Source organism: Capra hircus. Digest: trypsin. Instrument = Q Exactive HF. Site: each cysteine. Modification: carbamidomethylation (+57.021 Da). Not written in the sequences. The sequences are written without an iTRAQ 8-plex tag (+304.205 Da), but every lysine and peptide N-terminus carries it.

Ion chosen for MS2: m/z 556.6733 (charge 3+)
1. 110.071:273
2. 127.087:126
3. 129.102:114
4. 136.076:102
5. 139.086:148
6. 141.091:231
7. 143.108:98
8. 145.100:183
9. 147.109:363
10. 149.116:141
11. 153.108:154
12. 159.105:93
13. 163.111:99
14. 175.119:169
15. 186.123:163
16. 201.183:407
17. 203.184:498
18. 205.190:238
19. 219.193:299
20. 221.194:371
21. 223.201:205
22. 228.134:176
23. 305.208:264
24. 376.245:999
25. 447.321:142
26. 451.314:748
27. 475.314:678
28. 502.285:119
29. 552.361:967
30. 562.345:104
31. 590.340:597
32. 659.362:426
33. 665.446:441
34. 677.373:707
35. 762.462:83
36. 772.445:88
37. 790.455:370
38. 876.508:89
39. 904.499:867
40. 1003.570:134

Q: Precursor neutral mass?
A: A neutral mass of 1666.998 Da follows from (m/z − 1.00728) × 3.

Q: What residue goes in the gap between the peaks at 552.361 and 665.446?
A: Subtraction gives 113.085, which matches the residue mass of leucine or isoleucine (L/I) (113.084).

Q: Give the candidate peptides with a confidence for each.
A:
- AVN(deam)SLNVLTK: confident, 99%

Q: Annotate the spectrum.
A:
228.134 int. LN
305.208 intact tag
376.245 b1
447.321 a2
451.314 y1
475.314 b2
552.361 y2
562.345 a3
590.340 b3
659.362 b4-H2O
665.446 y3
677.373 b4
762.462 a5
772.445 b5-H2O
790.455 b5
876.508 a6
904.499 b6
1003.570 b7

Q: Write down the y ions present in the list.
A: y1, y2 and y3.

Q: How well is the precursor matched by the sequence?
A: The calculated m/z comes out at 556.6766, for an error of -5.9 ppm.